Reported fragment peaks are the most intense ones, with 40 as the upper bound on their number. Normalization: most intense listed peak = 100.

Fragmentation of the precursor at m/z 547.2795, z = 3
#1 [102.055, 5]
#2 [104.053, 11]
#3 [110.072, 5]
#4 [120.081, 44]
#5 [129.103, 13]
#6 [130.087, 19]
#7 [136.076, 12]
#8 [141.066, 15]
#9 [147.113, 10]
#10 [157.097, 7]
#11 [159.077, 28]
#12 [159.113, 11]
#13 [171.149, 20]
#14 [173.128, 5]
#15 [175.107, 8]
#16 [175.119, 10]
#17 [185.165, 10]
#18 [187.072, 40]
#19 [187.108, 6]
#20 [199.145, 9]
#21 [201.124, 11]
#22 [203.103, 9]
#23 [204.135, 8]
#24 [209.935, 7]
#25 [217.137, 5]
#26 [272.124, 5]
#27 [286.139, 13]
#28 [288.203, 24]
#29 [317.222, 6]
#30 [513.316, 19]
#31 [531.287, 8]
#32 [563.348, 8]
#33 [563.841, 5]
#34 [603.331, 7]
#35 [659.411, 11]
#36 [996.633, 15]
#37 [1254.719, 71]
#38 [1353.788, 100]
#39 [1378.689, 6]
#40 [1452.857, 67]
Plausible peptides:
#1 TTSVTDSGTMLTQLGK (90%)
Mods: none; Mass error: +2.0 ppm; Backbone bonds with an ion: 5 of 15; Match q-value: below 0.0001; Protein: Uncharacterized protein YceH (yceH, O34833); Organism: Bacillus subtilis; Order not fixed by the main ion series: S3-M10, L11-Q13
Explained peaks:
ion	m/z
imm(M)	104.053
y1-H2O	129.103
y1-NH3	130.087
y1	147.113
y3²⁺	159.113
a2	175.107
y2-NH3	187.108
b2	203.103
y2	204.135
b3-H2O	272.124
y3	317.222
y6	659.411

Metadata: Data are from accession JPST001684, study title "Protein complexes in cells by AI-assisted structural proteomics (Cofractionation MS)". Organism: Bacillus subtilis subsp. subtilis str. 168. Conditions of this sample: strain: 168. Digestion: trypsin. The data come from Q Exactive.